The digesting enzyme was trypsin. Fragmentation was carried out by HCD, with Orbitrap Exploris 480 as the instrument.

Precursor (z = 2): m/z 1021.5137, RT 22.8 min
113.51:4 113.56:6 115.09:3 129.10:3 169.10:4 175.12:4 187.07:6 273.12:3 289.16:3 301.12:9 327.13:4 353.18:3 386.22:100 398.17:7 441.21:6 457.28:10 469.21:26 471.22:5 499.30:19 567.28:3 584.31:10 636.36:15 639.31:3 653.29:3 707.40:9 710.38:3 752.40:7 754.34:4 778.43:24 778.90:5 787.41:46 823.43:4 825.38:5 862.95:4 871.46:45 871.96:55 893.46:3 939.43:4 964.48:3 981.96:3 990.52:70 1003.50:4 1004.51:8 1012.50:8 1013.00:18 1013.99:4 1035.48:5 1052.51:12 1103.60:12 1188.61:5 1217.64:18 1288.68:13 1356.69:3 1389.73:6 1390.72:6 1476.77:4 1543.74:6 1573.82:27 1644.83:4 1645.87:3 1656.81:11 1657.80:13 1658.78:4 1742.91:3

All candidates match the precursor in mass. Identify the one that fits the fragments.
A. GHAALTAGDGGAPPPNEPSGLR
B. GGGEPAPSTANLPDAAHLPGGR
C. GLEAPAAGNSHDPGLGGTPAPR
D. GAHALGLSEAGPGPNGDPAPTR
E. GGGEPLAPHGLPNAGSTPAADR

The answer is B, GGGEPAPSTANLPDAAHLPGGR.

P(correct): 99%
Peaks accounted for: 386.22 y4 | 990.52 y10 | 871.96 y18(2+)+i | 787.41 y16(2+) | 871.46 y18(2+) | 1573.82 y16 | 469.21 b6 | 778.43 y8 | 499.30 y5 | 1217.64 y12 | 1013.00 p-17(2+) | 636.36 y6 | 1288.68 y13 | 1052.51 b12 | 1103.60 y11 | 1656.81 b18 | 584.31 int. PSTANL | 301.12 b4 | 707.40 y7 | 1012.50 p-18(2+) | 398.17 b5 | 1389.73 y14 | 1543.74 b17 | 187.07 int. GE | 441.21 a6 | 778.90 y16-17(2+) | 471.22 int. PSTAN | 825.38 b10 | 1035.48 b12-17 | 1476.77 y15 | 939.43 b11 | 754.34 b9 | 862.95 y18-17(2+) | 1644.83 y17 | 175.12 y1 | 169.10 int. PA | 964.48 y20(2+) | 273.12 a4 | 653.29 b8 | 893.46 y9 | 289.16 y3 | 353.18 int. PAPS